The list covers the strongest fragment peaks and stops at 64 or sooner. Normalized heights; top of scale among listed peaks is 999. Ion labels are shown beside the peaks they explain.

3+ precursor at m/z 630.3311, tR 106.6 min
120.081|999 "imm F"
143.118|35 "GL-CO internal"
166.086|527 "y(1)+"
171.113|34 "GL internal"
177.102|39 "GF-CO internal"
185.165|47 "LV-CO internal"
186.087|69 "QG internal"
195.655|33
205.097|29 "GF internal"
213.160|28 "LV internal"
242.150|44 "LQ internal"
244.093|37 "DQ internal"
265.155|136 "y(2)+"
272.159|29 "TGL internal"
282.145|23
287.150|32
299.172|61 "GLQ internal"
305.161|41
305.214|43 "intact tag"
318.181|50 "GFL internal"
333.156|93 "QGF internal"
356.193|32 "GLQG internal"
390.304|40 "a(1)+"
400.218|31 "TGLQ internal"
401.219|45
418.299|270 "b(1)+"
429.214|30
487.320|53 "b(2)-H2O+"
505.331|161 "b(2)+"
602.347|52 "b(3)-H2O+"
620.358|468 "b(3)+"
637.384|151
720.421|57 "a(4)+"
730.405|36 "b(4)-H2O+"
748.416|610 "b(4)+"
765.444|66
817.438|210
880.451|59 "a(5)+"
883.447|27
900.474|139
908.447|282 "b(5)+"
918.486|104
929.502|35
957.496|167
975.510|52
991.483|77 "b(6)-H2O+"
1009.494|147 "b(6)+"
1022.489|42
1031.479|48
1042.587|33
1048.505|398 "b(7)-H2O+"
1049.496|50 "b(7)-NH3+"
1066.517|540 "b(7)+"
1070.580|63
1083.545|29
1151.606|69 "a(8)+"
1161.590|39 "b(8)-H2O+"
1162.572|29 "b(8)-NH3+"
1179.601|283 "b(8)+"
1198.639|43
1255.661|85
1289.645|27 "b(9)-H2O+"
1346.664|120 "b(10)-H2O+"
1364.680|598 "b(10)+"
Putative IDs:
* (tmtpro)-LSDQC(cam)TGLQGFLVF, secure, 99%
Monoisotopic mass: 1887.9725 Da; Precursor error: -0.6 ppm; Explained intensity: 82%; Cleavages seen: 11 of 13; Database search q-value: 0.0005; Protein's organism: Rattus norvegicus; Measured neutral mass: 1887.971 Da; Peptide ends: one end was not made by the enzyme; Stretches of unproven order: Q9-G10, F11-L12

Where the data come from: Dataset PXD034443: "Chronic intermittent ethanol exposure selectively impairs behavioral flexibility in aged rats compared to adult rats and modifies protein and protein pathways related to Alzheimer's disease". Biological source: Rattus norvegicus. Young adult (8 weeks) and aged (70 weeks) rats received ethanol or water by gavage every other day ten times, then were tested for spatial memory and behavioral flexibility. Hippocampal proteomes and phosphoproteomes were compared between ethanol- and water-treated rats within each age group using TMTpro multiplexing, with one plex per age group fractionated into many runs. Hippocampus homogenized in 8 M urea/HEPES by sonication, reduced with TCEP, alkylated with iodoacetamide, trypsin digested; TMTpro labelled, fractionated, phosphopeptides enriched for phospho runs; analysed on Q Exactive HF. Experimental condition: material: hippocampus; time: young adult (8 weeks old at start); tmt mix: ethanol gavage and water gavage rats; fraction: 10. The digest was prepared with trypsin. The experiment used Q Exactive HF as its mass spectrometer.